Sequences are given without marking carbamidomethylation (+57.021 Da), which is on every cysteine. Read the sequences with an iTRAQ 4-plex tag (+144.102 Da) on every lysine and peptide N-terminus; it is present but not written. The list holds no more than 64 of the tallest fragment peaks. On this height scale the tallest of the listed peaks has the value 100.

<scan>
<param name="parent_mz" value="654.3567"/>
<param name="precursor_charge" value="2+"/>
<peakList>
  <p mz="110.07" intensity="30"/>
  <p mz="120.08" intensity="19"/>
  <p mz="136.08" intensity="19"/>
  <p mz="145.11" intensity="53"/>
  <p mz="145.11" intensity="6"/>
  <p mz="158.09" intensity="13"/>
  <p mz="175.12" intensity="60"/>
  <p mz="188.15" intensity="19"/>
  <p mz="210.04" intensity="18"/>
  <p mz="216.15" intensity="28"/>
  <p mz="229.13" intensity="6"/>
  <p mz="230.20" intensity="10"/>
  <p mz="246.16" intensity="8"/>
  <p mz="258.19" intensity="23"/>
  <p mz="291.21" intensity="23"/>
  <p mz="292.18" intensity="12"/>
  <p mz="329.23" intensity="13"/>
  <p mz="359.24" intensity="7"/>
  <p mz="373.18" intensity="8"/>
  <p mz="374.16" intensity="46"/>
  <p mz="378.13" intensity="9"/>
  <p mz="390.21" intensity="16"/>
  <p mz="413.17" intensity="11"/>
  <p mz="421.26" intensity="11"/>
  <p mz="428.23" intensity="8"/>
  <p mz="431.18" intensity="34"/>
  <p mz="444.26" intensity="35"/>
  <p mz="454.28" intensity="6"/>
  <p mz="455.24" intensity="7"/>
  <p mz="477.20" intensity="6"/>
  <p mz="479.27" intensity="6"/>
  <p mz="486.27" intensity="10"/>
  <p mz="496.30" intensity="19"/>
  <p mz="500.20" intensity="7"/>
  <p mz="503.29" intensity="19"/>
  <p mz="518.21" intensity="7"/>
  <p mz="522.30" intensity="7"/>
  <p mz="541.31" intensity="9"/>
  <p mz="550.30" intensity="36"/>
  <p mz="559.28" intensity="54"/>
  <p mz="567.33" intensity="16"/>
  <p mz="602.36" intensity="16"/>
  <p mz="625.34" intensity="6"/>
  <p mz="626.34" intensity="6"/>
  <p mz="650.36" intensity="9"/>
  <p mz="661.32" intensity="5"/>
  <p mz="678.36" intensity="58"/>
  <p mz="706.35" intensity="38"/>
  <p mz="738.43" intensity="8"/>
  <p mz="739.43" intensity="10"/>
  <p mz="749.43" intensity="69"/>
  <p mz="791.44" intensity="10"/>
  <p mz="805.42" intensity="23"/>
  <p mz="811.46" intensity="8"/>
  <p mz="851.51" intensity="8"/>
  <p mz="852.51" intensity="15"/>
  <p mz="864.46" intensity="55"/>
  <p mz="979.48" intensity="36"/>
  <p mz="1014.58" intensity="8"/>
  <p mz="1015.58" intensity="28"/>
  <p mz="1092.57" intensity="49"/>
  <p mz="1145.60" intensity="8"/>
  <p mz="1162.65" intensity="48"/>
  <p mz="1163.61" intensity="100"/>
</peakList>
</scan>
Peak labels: 120.08 F immonium; 145.11 tag ion; 158.09 y1-NH3; 175.12 y1; 188.15 a1; 216.15 b1; 229.13 y2-NH3; 246.16 y2; 329.23 b2; 373.18 y4-NH3; 378.13 internal-DDF; 390.21 y4; 444.26 b3; 477.20 internal-DDFV; 486.27 y5-NH3; 503.29 y5; 559.28 b4; 602.36 y6; 678.36 a5; 706.35 b5; 749.43 y7; 805.42 b6; 864.46 y8; 979.48 y9; 1092.57 y10
Interpretation: ALDDFVLGSAR 99%
Elemental formula: C55[13C]3H94N15[15N]O18
Precursor neutral mass: 1306.699 Da

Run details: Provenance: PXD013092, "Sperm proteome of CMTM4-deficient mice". Species of origin: Mus musculus. The sample: material: sperm; itraq mix: Cmtm4 knockout and wild type. The sample was digested using trypsin. Spectra were acquired on Q Exactive.